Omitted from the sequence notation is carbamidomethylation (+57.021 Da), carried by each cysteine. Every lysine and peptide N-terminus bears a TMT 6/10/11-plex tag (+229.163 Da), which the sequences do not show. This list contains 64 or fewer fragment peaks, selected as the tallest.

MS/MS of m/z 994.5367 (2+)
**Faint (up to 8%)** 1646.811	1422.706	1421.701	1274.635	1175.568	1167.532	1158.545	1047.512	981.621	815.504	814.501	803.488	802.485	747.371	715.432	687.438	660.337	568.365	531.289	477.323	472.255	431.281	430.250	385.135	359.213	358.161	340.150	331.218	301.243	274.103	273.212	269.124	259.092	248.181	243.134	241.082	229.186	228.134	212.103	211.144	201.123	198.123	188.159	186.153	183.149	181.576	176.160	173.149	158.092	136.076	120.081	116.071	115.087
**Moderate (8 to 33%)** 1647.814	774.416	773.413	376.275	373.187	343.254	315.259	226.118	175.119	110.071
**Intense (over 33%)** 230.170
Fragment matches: 230.170 is tag ion, 315.259 is a1, 343.254 is b1, 175.119 is y1, 373.187 is int. PQF, 773.413 is y6, 120.081 is immonium F, 531.289 is y4, 660.337 is y5, 568.365 is b3, 158.092 is y1-NH3, 715.432 is b4, 340.150 is int. DLE-H2O, 358.161 is int. DLE, 472.255 is int. PQFV, 687.438 is a4, 814.501 is b5, 274.103 is int. SAD
Top candidate: LPQFVQSADLEVQER (0.99)
Modifications: only the fixed ones
Matched intensity: 52%
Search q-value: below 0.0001
Protein match: AP-3 complex subunit delta-1 (Ap3d1, O54774)
Location: 557-571
Taxon: Mus musculus
Neutral mass: 1987.059 Da
Stretches of unproven order: P2-Q3, Q6-D9, V12-E14

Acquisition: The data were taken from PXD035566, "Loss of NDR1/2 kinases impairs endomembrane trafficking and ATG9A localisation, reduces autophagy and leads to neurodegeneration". Species sampled: Mus musculus. The sample: strain: C57BL/6J background; material: hippocampus; time: postnatal day 20; extract: total proteome (phospho-enrichment flow-through), high-pH reversed-phase fraction; tmt mix: 5 control and 5 Ndr1/2 double knockout hippocampi; fraction: high-pH fraction 4. Proteins were cut into peptides with trypsin. For these measurements the instrument was Orbitrap Eclipse and fragmentation was done by HCD.